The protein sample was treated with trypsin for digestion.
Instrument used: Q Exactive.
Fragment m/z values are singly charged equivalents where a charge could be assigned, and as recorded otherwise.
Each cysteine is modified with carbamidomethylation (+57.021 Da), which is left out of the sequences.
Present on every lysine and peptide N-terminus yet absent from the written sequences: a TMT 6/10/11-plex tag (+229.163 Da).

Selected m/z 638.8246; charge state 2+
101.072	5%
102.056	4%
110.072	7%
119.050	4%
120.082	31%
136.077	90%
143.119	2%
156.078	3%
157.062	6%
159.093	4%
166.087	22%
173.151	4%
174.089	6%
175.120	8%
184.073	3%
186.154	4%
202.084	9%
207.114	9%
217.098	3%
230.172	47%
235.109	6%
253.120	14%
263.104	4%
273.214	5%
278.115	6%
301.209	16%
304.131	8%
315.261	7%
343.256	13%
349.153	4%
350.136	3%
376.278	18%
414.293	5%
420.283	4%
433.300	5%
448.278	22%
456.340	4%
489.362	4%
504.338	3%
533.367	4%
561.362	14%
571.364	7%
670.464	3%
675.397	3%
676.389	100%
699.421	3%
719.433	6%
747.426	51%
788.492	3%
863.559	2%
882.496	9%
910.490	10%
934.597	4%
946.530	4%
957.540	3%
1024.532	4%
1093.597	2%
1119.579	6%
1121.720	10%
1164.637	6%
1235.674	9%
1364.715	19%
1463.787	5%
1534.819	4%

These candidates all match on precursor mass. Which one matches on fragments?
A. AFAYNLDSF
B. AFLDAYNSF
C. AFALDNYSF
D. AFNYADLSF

B
Ion types: b and y; matched: 5 for A, 9 for B, 6 for C and 5 for D.

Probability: 99%
Annotation: 120.082 = imm. F | 136.077 = imm. Y | 166.087 = y1 | 174.089 = NS-CO internal | 184.073 = NS-H2O internal | 202.084 = NS internal | 230.172 = tag ion | 235.109 = y2-H2O | 253.120 = y2 | 273.214 = a1 | 278.115 = YN internal | 301.209 = b1 | 349.153 = y3-H2O | 350.136 = y3-NH3 | 420.283 = a2 | 448.278 = b2 | 533.367 = a3 | 561.362 = b3 | 676.389 = b4 | 719.433 = a5 | 747.426 = b5 | 882.496 = a6 | 910.490 = b6 | 1024.532 = b7